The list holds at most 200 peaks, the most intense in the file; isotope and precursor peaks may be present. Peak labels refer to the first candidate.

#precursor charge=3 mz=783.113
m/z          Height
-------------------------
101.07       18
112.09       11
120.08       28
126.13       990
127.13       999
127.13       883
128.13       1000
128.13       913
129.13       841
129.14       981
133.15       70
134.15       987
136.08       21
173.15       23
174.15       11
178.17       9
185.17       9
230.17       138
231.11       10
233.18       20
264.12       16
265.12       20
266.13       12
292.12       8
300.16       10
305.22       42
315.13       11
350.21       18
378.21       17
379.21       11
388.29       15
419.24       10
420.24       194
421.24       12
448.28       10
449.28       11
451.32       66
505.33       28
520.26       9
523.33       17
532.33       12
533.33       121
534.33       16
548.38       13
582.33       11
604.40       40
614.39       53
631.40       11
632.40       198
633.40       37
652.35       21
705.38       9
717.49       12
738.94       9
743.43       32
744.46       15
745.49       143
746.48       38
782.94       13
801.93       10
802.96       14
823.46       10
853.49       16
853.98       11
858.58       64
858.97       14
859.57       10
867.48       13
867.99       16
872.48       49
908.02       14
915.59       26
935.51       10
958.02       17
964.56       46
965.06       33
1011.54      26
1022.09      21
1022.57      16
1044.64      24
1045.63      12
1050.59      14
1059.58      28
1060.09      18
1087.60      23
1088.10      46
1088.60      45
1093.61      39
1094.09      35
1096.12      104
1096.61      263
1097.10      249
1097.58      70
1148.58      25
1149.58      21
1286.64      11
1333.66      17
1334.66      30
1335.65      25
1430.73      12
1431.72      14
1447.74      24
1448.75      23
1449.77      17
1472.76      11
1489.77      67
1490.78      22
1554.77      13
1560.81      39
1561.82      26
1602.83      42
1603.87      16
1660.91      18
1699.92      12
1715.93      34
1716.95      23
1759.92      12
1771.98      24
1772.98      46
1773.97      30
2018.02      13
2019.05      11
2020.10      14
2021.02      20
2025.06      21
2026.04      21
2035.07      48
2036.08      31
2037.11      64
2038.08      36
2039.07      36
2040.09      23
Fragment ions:
451.32	y1+ +K(+304.21)
614.39	y2+ +Y
743.43	y3+ +E
872.48	y4+ +E
652.35	y7++ +QFR
1489.77	y9+ +GE
1602.83	y10+ +L
801.93	y10++
1715.93	y11+ +L
908.02	y12++ +V
964.56	y13++ +L
420.24	b1+ +(+304.21)-D
533.33	b2+ +L
632.40	b3+ +V
745.49	b4+ +L
858.58	b5+ +L
915.59	b6+ +G
1044.64	b7+ +E
802.96	b11++
867.48	b12++ +E
1011.54	y5-NH3+
1472.76	y9-NH3+
858.97	b12-NH3++
505.33	a2+
604.40	a3+
717.49	a4+
300.16	int. LGE
315.13	int. GEQ
101.07	immonium Q
112.09	immonium R-NH3
120.08	immonium F
136.08	immonium Y
305.22	tag ion
126.13	reporter
127.13	reporter
127.13	reporter
128.13	reporter
128.13	reporter
129.13	reporter
129.14	reporter
133.15	reporter
134.15	reporter
421.24	b1+ isotope
534.33	b2+ isotope
633.40	b3+ isotope
746.48	b4+ isotope
859.57	b5+ isotope
867.99	b12++ isotope
965.06	y13++ isotope
1490.78	y9+ isotope
Candidate: (+304.21)-DLVLLGEQFREEYK(+304.21)
Assignment confidence: confident
Intensity explained: 80% | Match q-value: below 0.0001 | From protein: Guanylate cyclase soluble subunit beta-1 (Gucy1b1, O54865) | Residues: 351-364 | Stretches of unproven order: Q8-R10

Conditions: The sample was prepared from Mus musculus. The sample: material: medial prefrontal cortex. Proteins were cut into peptides with trypsin. Instrument = Orbitrap Fusion Lumos.